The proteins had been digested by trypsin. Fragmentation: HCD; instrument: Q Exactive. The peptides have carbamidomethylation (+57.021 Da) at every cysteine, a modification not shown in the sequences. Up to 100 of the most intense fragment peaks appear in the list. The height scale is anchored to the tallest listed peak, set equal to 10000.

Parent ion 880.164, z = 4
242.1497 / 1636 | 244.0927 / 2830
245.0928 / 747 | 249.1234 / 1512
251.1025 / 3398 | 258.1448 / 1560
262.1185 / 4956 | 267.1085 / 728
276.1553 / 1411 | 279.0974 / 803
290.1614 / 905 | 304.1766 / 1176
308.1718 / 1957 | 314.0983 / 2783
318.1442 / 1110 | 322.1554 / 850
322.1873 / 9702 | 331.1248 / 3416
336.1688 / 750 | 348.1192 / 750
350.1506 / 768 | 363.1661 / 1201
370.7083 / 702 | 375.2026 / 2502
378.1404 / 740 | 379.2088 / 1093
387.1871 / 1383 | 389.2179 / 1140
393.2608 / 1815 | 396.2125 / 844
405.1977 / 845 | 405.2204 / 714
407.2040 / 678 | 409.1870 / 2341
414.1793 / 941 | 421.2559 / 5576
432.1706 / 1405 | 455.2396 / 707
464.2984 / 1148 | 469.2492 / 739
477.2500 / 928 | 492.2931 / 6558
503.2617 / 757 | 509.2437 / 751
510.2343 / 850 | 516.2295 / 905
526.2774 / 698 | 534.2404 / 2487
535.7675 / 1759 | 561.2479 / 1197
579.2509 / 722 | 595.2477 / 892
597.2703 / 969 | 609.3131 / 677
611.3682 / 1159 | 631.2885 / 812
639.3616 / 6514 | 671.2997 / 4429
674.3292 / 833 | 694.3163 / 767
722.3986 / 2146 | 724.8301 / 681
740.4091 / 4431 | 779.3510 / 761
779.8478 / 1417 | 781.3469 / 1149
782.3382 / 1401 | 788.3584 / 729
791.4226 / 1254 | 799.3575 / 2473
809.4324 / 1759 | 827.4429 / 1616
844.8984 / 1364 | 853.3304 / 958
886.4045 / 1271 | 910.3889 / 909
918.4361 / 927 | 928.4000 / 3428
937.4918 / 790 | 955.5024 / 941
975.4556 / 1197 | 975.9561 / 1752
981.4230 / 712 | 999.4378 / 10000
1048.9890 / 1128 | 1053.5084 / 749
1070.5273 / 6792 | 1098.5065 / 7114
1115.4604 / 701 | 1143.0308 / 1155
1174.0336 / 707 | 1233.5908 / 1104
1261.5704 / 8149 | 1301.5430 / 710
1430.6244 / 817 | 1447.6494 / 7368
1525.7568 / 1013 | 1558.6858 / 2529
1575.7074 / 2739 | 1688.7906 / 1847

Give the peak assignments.
999.4378: y8, 322.1873: b3, 1261.5704: y10, 1447.6494: y11, 1098.5065: y9, 1070.5273: b10, 492.2931: b5, 639.3616: b6, 421.2559: b4, 262.1185: FN internal, 740.4091: b7, 671.2997: y5, 928.4000: y7, 331.1248: SQD internal, 251.1025: YS internal, 244.0927: QD internal, 1575.7074: y12, 1558.6858: y12-NH3, 375.2026: NFL internal, 534.2404: y4, 799.3575: y6, 409.1870: FNF internal, 722.3986: b7-H2O, 308.1718: AHV internal, 1688.7906: y13, 393.2608: a4, 535.7675: b10 2+, 809.4324: b8-H2O, 975.9561: y15 2+ M+1, 242.1497: LQ internal, 827.4429: b8, 258.1448: y2-H2O, 249.1234: FT internal, 779.8478: y12-NH3 2+, 276.1553: y2, 432.1706: TSQD internal, 782.3382: y6-NH3, 387.1871: y3-H2O, 844.8984: y13 2+, 363.1661: TFN internal, 975.4556: y15 2+, 304.1766: b3-H2O, 611.3682: a6, 1143.0308: y18 2+, 781.3469: y6-H2O, 464.2984: a5, 389.2179: FLQ internal, 1048.9890: y16 2+, 1233.5908: b11, 379.2088: AHVA internal, 955.5024: b9, 918.4361: y14 2+, 910.3889: y7-H2O, 516.2295: y4-H2O, 322.1554: WY-CO internal, 510.2343: TFNF internal, 405.1977: y3, 1430.6244: y11-NH3, 631.2885: y10 2+, 279.0974: DY internal, 937.4918: b9-H2O, 350.1506: WY internal, 779.3510: y12-H2O 2+, 503.2617: NFLQ internal, 1053.5084: b10-NH3, 469.2492: b9-H2O 2+, 788.3584: y12 2+, 267.1085: HE internal, 405.2204: b8-H2O 2+, 981.4230: y8-H2O, 455.2396: HVAF internal, 370.7083: b7 2+

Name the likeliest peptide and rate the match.
LAHVAFTSQDYSTFNFLQWYVAEQHEEEK [99%]